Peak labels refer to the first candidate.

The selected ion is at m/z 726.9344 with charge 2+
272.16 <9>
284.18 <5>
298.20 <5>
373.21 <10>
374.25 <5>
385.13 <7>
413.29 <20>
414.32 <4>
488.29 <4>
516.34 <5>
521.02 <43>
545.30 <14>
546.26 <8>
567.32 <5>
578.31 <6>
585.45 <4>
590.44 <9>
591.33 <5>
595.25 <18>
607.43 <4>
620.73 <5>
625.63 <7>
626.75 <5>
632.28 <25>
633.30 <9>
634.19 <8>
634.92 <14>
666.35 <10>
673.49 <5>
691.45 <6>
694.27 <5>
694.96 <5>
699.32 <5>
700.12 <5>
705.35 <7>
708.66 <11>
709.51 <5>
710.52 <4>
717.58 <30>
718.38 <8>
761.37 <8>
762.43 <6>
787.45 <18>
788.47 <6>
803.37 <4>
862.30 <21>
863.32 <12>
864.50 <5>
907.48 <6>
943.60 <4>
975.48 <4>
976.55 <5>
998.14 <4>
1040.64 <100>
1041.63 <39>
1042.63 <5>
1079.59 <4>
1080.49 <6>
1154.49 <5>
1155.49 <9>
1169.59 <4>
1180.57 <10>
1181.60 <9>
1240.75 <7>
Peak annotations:
284.18	b3+
413.29	b4+
414.32	b4+ isotope
516.34	y6+
521.02	y12++
567.32	b6+
585.45	y13++
666.35	b7+
705.35	b8-H2O+
787.45	y9+
788.47	y9+ isotope
943.60	y11+
1040.64	y12+
1041.63	y12+ isotope
1079.59	b12+
1169.59	y13+
1240.75	y14+
First choice: LVAEPGVGTIAAGVAK - confident
Calculated monoisotopic mass: 1451.8348 Da
Mass error: +13.4 ppm
Share of listed intensity explained: 43%
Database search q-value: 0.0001
Precursor neutral mass: 1451.854 Da
Order taken from the database: L1-V2, G8-I10, G13-K16

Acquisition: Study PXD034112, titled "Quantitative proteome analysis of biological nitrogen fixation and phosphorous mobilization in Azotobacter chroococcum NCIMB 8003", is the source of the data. Sample conditions: organism: Azotobacter chroococcum; strain: NCIMB 8003; material: cells. Digest: trypsin. Instrument: Orbitrap Fusion, CID. Low-resolution MS/MS; allow 0.5 m/z on fragment masses.